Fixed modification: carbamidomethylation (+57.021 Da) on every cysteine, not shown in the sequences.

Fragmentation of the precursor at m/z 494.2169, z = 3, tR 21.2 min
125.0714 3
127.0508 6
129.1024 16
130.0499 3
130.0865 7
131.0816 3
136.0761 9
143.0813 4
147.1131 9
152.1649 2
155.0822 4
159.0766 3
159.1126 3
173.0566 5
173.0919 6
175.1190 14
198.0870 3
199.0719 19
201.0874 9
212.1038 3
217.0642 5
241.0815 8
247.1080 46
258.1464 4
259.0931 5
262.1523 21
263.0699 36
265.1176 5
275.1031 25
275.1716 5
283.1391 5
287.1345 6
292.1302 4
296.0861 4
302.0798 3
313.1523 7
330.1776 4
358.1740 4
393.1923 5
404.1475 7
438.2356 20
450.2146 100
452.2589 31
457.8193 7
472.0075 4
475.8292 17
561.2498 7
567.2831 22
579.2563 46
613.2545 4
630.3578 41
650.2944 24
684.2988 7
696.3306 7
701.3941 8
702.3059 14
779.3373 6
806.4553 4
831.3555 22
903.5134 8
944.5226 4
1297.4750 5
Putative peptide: GDGDKSAAEAQ(deam)GMSR [confident, 99%]
Modifications: deamidation on Q11 | Matched intensity: 37% | Bond coverage: 8 of 14 | Measured neutral mass: 1479.629 Da | Order not shown by the fragments: G1-D2, G3-A8
Ion assignments:
  173.06 b2
  175.12 y1
  262.15 y2
  393.19 y3
  450.21 y4
  561.25 y5-H2O
  579.26 y5
  613.25 b7-H2O
  650.29 y6
  684.30 b8-H2O
  702.31 b8
  779.34 y7
  831.36 b9

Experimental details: Species: Homo sapiens. The protease here was trypsin. MS/MS fragmentation: HCD.